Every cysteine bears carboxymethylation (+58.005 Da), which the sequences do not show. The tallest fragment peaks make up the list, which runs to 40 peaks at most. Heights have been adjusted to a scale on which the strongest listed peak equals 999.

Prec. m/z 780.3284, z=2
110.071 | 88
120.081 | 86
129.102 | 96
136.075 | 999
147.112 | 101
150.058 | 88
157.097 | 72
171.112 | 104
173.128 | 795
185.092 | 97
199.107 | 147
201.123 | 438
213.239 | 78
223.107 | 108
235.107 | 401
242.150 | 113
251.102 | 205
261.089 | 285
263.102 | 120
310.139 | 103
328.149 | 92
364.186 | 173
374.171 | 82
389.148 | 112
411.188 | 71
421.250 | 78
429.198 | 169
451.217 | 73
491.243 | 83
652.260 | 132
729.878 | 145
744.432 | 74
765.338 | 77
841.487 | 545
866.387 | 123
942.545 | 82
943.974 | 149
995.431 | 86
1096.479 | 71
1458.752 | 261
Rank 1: DFSNTETLCSEQK
Confidence in the match: 0.99
PTMs: only the fixed ones; Formula: C63H98N16O28S; Theoretical neutral mass: 1558.6457 Da; Mass error: -2.2 ppm; Share of listed intensity explained: 20%; Cleavages seen: 8 of 12; Residues whose order the peaks leave open: D1-F2, S3-N4, S10-Q12
Annotation: {"Imm-F": 120.081, "y1-H2O": 129.102, "y1": 147.112, "a2": 235.107, "b2": 263.102, "y6-H2O++": 374.171, "y4": 491.243, "y5": 652.260, "y6": 765.338, "y7": 866.387, "y8": 995.431, "y9": 1096.479}

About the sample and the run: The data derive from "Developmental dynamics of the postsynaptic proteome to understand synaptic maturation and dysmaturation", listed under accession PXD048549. Organisms in this study: Callithrix jacchus and Mus musculus. Conditions of this sample: health: normal; time: adult; extract: postsynaptic density fraction. Protein cleavage by trypsin. Run on Q Exactive HF-X, fragmented with HCD.